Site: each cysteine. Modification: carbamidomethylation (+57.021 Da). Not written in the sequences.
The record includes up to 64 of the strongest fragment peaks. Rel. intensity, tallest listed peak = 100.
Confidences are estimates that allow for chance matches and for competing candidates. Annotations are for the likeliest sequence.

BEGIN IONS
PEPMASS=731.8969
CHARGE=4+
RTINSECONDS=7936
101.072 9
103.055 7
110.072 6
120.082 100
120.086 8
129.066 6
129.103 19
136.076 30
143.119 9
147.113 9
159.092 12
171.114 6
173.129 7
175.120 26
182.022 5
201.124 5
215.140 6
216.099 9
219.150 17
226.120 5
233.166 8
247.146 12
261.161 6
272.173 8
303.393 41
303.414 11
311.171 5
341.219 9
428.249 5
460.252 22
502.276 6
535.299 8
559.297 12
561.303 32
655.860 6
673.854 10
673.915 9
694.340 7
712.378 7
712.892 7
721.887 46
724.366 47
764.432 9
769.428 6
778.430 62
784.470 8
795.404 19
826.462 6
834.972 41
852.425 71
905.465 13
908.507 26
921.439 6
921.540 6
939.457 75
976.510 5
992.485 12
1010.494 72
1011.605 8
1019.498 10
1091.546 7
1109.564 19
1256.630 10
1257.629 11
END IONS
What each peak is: y1 +R (175.120), y4 +GLD (460.252), y5 +T (561.303), y6 +Y (724.366), y7 +A (795.404), y8 +G (852.425), y9 +S (939.457), y10 +A (1010.494), y11 +V (1109.564), y12 +F (1256.630), b7 (784.470), b9 +QV (1011.605), b13^2 (721.887), b14^2 +I (778.430), b15^2 +L (834.972), b16^2 +F (908.507), y9-H2O (921.439), y10-H2O (992.485), y11-H2O (1091.546), b12-H2O^2 (655.860), b14-H2O^2 (769.428), b15-NH3^2 (826.462), internal GA (129.066), internal VA-CO (143.119), internal VA (171.114), internal TV-CO (173.129), internal TV (201.124), internal TN (216.099), internal FV-CO (219.150), internal LF-CO (233.166), internal FV (247.146), internal LF (261.161), internal NIL (341.219), internal TVQV (428.249), imm Q (101.072), imm F (120.082), imm Y (136.076), y12 isotope (1257.629)
Candidate: KLRGETVQVDTTNILFVASGAYTGLDR
Certainty: 99%
PTMs: none
Chemical formula: C128H210N36O42
Precursor mass error: +6.2 ppm
Share of listed intensity explained: 78%
Protein match: Caseinolytic protease chaperone subunit, isoform C (ClpX, A0A0B4LID7)
Protein positions: 444-470
Species: Drosophila melanogaster
Precursor neutral mass: 2923.558 Da

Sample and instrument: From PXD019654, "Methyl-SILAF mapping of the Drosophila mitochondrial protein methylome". The sample derives from Drosophila melanogaster. Proteins were subjected to digestion with trypsin. The spectra were recorded with HCD fragmentation.